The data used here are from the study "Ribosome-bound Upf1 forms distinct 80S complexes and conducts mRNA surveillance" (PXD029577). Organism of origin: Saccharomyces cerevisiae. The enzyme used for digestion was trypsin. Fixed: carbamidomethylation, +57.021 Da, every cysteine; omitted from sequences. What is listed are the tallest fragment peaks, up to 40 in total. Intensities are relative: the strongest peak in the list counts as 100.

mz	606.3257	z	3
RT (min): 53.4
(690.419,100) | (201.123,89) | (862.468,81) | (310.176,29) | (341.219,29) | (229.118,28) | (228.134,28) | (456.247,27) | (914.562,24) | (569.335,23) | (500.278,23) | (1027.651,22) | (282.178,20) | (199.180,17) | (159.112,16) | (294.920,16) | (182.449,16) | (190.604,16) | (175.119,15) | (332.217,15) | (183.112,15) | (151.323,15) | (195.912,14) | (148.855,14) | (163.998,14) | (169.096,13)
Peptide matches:
* DILNLASEVGDPALVYK: 90%
Chemical formula: C82H133N19O27
Theoretical neutral mass: 1815.9618 Da
Error: -3.6 ppm
Intensity explained: 62%
Cleavages seen: 6 of 16
Taxon: Saccharomyces cerevisiae
Order not fixed by the main ion series: D1-I2, L3-N4, A6-V9, G10-D11, P12-V15, Y16-K17
Labelled peaks:
(690.419,100) <y6> | (201.123,89) <a2> | (862.468,81) <y8> | (310.176,29) <y2> | (341.219,29) <int(ILN)> | (229.118,28) <b2> | (228.134,28) <int(LN)> | (456.247,27) <b4> | (914.562,24) <unknown> | (569.335,23) <b5> | (500.278,23) <unknown> | (1027.651,22) <unknown> | (282.178,20) <unknown> | (199.180,17) <unknown> | (159.112,16) <unknown> | (294.920,16) <unknown> | (182.449,16) <unknown> | (190.604,16) <unknown> | (175.119,15) <unknown> | (332.217,15) <unknown> | (183.112,15) <unknown> | (151.323,15) <unknown> | (195.912,14) <unknown> | (148.855,14) <unknown> | (163.998,14) <unknown> | (169.096,13) <int(PA)>